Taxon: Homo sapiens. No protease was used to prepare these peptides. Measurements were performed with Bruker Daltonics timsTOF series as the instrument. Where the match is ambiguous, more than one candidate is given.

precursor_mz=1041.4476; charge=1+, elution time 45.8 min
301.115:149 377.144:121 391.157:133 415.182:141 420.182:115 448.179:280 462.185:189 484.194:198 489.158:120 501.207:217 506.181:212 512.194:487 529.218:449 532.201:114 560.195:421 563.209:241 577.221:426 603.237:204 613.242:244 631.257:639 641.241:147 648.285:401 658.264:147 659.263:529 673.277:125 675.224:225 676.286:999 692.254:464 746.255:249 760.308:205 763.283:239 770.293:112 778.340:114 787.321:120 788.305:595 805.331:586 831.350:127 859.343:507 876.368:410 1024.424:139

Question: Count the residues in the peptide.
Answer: The peptide has 9 residues.

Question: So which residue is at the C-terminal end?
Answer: Phenylalanine, F.

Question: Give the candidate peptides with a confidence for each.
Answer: DIADNFEAF (confident, 99%)

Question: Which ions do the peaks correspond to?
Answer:
676.286  b(6)+
788.305  b(7)-NH3+
805.331  b(7)+
659.263  b(6)-NH3+
859.343  b(8)-NH3+
512.194  b(5)-NH3+
529.218  b(5)+
876.368  b(8)+
648.285  a(6)+
448.179  int(ADNF)
506.181  int(DNFE)
301.115  int(ADN)
658.264  b(6)-H2O+
415.182  b(4)+
1024.424  parent-NH3+
391.157  int(NFE)
377.144  int(DNF)
787.321  b(7)-H2O+

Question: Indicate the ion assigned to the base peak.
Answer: m/z 676.286 is labelled b(6)+, which refers to the first 6 residues (DIADNF), charge 1+.

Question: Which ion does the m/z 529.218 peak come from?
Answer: m/z 529.218 is labelled b(5)+, which refers to the first 5 residues (DIADN), charge 1+.